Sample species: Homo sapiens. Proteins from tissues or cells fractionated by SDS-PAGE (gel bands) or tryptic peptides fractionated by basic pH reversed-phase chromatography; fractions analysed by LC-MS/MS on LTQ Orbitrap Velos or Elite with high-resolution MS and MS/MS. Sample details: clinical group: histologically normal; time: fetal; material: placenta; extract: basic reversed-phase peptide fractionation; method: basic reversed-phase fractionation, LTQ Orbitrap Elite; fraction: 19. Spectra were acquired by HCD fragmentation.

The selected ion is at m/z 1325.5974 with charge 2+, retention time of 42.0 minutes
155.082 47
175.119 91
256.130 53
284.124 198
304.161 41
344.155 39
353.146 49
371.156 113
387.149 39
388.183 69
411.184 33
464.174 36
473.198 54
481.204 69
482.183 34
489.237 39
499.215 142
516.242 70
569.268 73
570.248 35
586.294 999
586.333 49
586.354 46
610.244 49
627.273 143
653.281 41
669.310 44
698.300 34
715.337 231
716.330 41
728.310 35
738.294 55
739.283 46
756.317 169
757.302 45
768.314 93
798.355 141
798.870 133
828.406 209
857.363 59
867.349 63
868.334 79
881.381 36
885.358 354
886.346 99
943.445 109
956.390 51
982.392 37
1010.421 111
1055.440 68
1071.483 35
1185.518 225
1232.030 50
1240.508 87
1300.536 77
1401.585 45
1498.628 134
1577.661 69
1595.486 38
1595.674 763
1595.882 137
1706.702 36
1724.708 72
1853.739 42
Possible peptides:
1) VAPGESQQEEPPTDNQDIEPGQER, 90%
Modifications: none | Precursor error: +0.5 ppm | Backbone bonds with an ion: 9 of 23 | Protein: P antigen family member 4 (PAGE4, O60829) | Position in protein: 25-48
Fragment matches:
155.082 47 none
175.119 91 y1
256.130 53 none
284.124 198 int(PGE)
304.161 41 y2
344.155 39 int(SQQ)
353.146 49 none
371.156 113 int(PGES)
387.149 39 int(QEE)
388.183 69 none
411.184 33 int(PPTD)
464.174 36 none
473.198 54 int(ESQQ)
481.204 69 none
482.183 34 none
489.237 39 y4
499.215 142 int(PGESQ)
516.242 70 none
569.268 73 y5-NH3
570.248 35 none
586.294 999 y5
586.333 49 none
586.354 46 none
610.244 49 none
627.273 143 int(PGESQQ)
653.281 41 none
669.310 44 b7
698.300 34 y6-NH3
715.337 231 y6
716.330 41 none
728.310 35 none
738.294 55 none
739.283 46 none
756.317 169 none
757.302 45 none
768.314 93 none
798.355 141 y14 2+
798.870 133 none
828.406 209 y7
857.363 59 none
867.349 63 none
868.334 79 none
881.381 36 none
885.358 354 none
886.346 99 none
943.445 109 y8
956.390 51 none
982.392 37 none
1010.421 111 none
1055.440 68 none
1071.483 35 none
1185.518 225 none
1232.030 50 y22-NH3 2+
1240.508 87 none
1300.536 77 none
1401.585 45 none
1498.628 134 none
1577.661 69 none
1595.486 38 none
1595.674 763 none
1595.882 137 none
1706.702 36 none
1724.708 72 none
1853.739 42 none